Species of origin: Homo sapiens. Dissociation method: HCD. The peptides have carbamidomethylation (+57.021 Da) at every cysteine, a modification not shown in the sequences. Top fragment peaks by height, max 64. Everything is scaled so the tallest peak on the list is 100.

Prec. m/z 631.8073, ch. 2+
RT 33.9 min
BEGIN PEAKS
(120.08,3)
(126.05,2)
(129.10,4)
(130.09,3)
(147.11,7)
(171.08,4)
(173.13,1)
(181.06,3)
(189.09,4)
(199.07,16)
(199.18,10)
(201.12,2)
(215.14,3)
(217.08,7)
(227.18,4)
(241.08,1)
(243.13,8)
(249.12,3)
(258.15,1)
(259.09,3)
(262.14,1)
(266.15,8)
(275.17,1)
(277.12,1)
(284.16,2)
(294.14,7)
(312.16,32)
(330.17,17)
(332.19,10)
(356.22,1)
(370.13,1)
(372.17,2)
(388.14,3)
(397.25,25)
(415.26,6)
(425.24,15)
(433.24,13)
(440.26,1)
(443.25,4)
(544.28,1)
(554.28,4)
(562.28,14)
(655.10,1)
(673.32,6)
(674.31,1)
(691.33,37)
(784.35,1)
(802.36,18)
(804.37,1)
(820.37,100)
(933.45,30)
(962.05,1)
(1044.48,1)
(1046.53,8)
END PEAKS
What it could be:
  ESLIEEETGQK: 99%
Modifications: none | Elemental formula: C52H87N13O23 | Calculated monoisotopic mass: 1261.6038 Da | Mass error: -3.0 ppm | Intensity explained: 86% | Bond coverage: 9 of 10 | Species: Homo sapiens | Stretches of unproven order: E1-S2
Identified fragments: 129.10 [y1-H2O], 130.09 [y1-NH3], 147.11 [y1], 173.13 [internal SL-CO], 189.09 [a2], 199.07 [b2-H2O], 199.18 [internal LI-CO], 201.12 [internal SL], 215.14 [internal IE-CO], 217.08 [b2], 227.18 [internal LI], 241.08 [internal EE-H2O], 243.13 [internal IE], 258.15 [y2-NH3], 259.09 [internal EE], 275.17 [y2], 312.16 [b3-H2O], 330.17 [b3], 332.19 [y3], 356.22 [internal LIE], 370.13 [internal EEE-H2O], 372.17 [internal IEE], 388.14 [internal EEE], 415.26 [a4], 425.24 [b4-H2O], 433.24 [y4], 443.25 [b4], 544.28 [y5-H2O], 554.28 [b5-H2O], 562.28 [y5], 673.32 [y6-H2O], 691.33 [y6], 802.36 [y7-H2O], 820.37 [y7], 933.45 [y8], 1046.53 [y9]